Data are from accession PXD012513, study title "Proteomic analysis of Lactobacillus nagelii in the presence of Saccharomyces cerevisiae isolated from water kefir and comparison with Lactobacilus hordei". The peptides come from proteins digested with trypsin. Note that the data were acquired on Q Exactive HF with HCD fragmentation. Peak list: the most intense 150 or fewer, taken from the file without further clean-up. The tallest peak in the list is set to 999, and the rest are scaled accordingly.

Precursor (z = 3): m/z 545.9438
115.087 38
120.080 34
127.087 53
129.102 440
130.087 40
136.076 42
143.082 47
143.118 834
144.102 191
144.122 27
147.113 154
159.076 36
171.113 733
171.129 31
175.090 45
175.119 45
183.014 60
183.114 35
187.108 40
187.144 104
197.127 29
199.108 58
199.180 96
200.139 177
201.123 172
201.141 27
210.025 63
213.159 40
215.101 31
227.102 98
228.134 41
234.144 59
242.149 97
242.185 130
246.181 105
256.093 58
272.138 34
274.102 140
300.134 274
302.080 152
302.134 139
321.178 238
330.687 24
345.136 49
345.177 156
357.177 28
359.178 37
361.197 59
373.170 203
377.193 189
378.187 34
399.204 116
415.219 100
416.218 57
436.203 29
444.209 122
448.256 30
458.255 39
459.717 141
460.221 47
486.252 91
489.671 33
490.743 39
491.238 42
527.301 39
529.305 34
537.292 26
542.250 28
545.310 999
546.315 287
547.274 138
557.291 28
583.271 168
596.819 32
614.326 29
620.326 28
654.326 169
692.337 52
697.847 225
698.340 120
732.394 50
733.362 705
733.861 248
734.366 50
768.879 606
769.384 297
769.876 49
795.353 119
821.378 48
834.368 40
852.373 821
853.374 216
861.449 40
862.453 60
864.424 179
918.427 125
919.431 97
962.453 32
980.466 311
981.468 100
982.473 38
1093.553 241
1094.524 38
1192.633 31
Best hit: VAASDVLKGPDFDSSK
Reliability: 99%
PTMs: none
Cleavages seen: 14 of 15
From protein: 6-phosphogluconate dehydrogenase, decarboxylating (BSQ49_07235, A0A3Q8CDJ1)
Observed mass: 1634.810 Da
Order not fixed by the main ion series: P10-D11
What each peak is: 147.11 [y1]; 234.14 [y2]; 321.18 [y3]; 436.20 [y4]; 583.27 [y5]; 795.35 [y7]; 852.37 [y8]; 980.47 [y9]; 490.74 [y9(2+)]; 1093.55 [y10]; 1192.63 [y11]; 596.82 [y11(2+)]; 654.33 [y12(2+)]; 697.85 [y13(2+)]; 733.36 [y14(2+)]; 768.88 [y15(2+)]; 171.11 [b2]; 242.15 [b3]; 444.21 [b5]; 129.10 [y1-H2O]; 130.09 [y1-NH3]; 834.37 [y8-H2O]; 962.45 [y9-H2O]; 143.12 [a2]; 115.09 [internal-AA-CO]; 143.08 [internal-AA]; 159.08 [internal-AS]; 187.11 [internal-DV-CO]; 213.16 [internal-VL]; 215.10 [internal-DV]; 242.19 [internal-LK]; 256.09 [internal-ASD-H2O]; 274.10 [internal-ASD]; 302.13 [internal-SDV]; 373.17 [internal-ASDV]; 415.22 [internal-SDVL]; 120.08 [F immonium]; 144.12 [a2 isotope]; 733.86 [y14(2+) isotope]; 734.37 [y14(2+) 2nd isotope]; 769.38 [y15(2+) isotope]; 853.37 [y8 isotope]; 981.47 [y9 isotope]; 982.47 [y9 2nd isotope]